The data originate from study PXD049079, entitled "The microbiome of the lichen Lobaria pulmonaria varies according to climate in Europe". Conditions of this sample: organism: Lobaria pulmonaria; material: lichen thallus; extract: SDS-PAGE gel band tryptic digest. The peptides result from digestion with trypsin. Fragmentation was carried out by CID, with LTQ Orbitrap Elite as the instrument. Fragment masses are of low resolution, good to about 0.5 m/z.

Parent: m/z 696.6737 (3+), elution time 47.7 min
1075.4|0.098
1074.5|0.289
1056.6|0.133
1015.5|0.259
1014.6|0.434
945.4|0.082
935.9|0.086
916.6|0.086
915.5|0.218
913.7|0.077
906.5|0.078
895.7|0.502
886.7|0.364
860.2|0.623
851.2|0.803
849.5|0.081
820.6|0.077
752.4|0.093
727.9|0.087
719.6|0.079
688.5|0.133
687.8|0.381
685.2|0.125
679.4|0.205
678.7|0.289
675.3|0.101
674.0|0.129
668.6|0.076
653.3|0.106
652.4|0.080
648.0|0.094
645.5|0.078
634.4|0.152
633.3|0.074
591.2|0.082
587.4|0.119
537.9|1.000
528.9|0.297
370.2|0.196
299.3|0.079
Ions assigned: b(5) 370.2, y(11)-H2O(2+) 528.9, y(11)(2+) 537.9, y(6) 634.4, b(15)-H2O(2+) 668.6, b(16)(2+) 727.9, y(8) 849.5, y(17)-H2O(2+) 851.2, y(17)(2+) 860.2, b(19)(2+) 886.7, y(18)(2+) 895.7, y(9) 906.5, y(19)(2+) 945.4, b(11) 1014.6, b(11) iso1 1015.5, y(11) 1074.5, y(11) iso1 1075.4
Proposed sequence: AGAVAPGDVYIPAGNTGMEP[Oxidation]GK
Match probability: 50%
Also possible: AGAVAPGDVYIPAGNTGM[Oxidation]EPGK 35%
The peaks do not settle the modification site.